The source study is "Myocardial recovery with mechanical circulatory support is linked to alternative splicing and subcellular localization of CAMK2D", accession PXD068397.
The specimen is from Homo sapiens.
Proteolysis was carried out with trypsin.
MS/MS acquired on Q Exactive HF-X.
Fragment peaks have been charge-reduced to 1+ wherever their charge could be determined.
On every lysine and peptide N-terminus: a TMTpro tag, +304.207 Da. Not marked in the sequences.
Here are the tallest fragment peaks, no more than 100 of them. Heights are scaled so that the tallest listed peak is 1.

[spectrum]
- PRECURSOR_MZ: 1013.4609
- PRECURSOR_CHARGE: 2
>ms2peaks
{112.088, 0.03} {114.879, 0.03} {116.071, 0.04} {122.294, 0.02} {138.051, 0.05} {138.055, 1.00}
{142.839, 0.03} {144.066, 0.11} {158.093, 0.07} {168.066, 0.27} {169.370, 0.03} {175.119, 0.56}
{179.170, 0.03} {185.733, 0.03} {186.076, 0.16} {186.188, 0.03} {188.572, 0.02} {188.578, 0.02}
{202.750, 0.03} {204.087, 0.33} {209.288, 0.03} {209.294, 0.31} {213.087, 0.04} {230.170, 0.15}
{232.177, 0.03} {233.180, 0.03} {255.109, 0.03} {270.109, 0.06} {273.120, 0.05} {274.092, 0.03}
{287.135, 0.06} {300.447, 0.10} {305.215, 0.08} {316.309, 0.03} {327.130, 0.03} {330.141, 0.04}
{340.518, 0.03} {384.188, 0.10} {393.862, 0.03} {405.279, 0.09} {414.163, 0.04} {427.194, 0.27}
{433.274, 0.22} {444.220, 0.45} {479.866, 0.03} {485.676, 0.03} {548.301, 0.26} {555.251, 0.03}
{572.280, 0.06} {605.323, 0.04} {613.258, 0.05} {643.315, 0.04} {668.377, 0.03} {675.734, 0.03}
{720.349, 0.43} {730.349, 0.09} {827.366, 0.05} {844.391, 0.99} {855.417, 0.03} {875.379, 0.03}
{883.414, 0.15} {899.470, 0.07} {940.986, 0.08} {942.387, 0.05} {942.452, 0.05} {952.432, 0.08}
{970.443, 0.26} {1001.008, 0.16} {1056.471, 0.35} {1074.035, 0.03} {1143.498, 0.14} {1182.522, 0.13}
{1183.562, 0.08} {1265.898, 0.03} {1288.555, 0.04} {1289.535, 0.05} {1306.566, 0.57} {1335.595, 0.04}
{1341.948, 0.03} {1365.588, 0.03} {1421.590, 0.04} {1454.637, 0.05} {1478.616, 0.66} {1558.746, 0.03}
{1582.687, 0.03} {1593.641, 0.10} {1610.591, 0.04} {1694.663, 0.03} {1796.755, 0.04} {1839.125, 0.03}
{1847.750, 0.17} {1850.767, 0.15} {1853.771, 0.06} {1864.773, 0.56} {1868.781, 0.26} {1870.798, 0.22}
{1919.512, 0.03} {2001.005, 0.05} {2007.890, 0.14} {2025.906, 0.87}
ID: QDGDYSPDNSAQPGDR 0.99
Mods: only the fixed ones
Calculated monoisotopic mass: 2024.8996 Da
Precursor error: +3.8 ppm
Protein's organism: Homo sapiens
Precursor neutral mass: 2024.907 Da
Stretches of unproven order: P7-D8, P13-D15
What each peak is: [(844.39, "y8"), (2025.91, "parent"), (1478.62, "y14"), (1306.57, "y12"), (175.12, "y1"), (444.22, "y4"), (720.35, "b4"), (1056.47, "y10"), (427.19, "y4-NH3"), (548.30, "b2"), (970.44, "b6"), (433.27, "b1"), (883.41, "b5"), (1143.50, "y11"), (1182.52, "b8"), (1593.64, "y15"), (384.19, "SAQP internal"), (405.28, "a1"), (730.35, "y7"), (305.22, "cleaved tag"), (952.43, "b6-H2O"), (158.09, "y1-NH3"), (572.28, "y5"), (270.11, "PGD internal"), (287.14, "SAQ internal"), (1454.64, "b11"), (942.45, "a6"), (1289.54, "y12-NH3"), (942.39, "y9-NH3"), (827.37, "y8-NH3"), (273.12, "y2-NH3"), (613.26, "PDNSAQ internal"), (605.32, "b3"), (330.14, "y3-NH3"), (1421.59, "y13"), (1288.56, "y12-H2O"), (643.32, "y6"), (414.16, "SPDN internal"), (213.09, "PD internal"), (112.09, "immonium R-NH3"), (855.42, "a5"), (327.13, "PDN internal"), (555.25, "y5-NH3"), (1582.69, "b12"), (1365.59, "b10-H2O")]